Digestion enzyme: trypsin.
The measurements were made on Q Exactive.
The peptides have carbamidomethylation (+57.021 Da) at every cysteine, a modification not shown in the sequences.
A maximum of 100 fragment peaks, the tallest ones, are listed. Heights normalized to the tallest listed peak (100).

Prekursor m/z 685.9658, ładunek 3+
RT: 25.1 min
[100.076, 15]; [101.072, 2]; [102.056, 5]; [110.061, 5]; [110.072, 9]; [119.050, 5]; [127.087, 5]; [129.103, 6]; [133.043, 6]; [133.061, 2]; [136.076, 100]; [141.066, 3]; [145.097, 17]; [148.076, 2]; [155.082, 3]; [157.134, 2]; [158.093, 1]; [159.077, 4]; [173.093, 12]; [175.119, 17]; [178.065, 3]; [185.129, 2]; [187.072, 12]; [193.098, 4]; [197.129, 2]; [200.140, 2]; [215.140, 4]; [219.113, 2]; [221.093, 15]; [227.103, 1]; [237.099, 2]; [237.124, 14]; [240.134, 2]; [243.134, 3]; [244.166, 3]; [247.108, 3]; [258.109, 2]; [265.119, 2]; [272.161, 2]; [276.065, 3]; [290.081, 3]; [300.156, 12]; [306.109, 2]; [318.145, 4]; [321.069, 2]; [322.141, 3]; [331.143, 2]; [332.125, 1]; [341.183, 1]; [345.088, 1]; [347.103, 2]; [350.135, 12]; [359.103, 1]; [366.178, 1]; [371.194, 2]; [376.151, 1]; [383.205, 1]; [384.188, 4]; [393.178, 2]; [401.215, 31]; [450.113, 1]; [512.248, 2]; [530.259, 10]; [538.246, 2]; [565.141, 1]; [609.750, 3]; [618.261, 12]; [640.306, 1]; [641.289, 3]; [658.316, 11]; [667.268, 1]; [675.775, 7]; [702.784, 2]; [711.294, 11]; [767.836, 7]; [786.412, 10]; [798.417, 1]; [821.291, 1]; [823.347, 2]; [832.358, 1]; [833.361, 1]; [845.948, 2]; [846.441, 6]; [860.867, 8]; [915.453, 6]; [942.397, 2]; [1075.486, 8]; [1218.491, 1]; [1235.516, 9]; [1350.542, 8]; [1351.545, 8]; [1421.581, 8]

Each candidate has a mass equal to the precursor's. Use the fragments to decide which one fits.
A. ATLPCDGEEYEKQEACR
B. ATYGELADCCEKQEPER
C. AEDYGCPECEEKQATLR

Option B. Matched fragment ions of the b and y series: 3 for A, 20 for B and 1 for C.

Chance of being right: 0.99
Annotation:
Imm-Q	101.072
Imm-E	102.056
Imm-C(cam)	133.043
Imm-Y	136.076
a2	145.097
b2-H2O	155.082
LA-CO internal	157.134
y1-NH3	158.093
GE-CO internal	159.077
b2	173.093
y1	175.119
LA internal	185.129
GE internal	187.072
YG-CO internal	193.098
EL-CO internal	215.140
YG internal	221.093
EP internal	227.103
TY-CO internal	237.124
EL internal	243.134
TY-H2O internal	247.108
QE internal	258.109
TY internal	265.119
DC internal	276.065
CE internal	290.081
GEL internal	300.156
b3-H2O	318.145
CC internal	321.069
TYG internal	322.141
YGE-H2O internal	332.125
ADC internal	347.103
YGE internal	350.135
GELA internal	371.194
y3-H2O	383.205
y3-NH3	384.188
b4	393.178
y3	401.215
CCE internal	450.113
y4-H2O	512.248
y4	530.259
y8²⁺	538.246
DCCE internal	565.141
y9-NH3²⁺	609.750
y9²⁺	618.261
y5-H2O	640.306
y5-NH3	641.289
y5	658.316
y10-NH3²⁺	667.268
y10²⁺	675.775
y11-NH3²⁺	702.784
y11²⁺	711.294
y12²⁺	767.836
y6	786.412
y13-H2O²⁺	823.347
y13²⁺	832.358
y14²⁺	860.867
y7	915.453
y15²⁺	942.397
y8	1075.486
y9-NH3	1218.491
y9	1235.516
y10	1350.542
y10 M+1	1351.545
y11	1421.581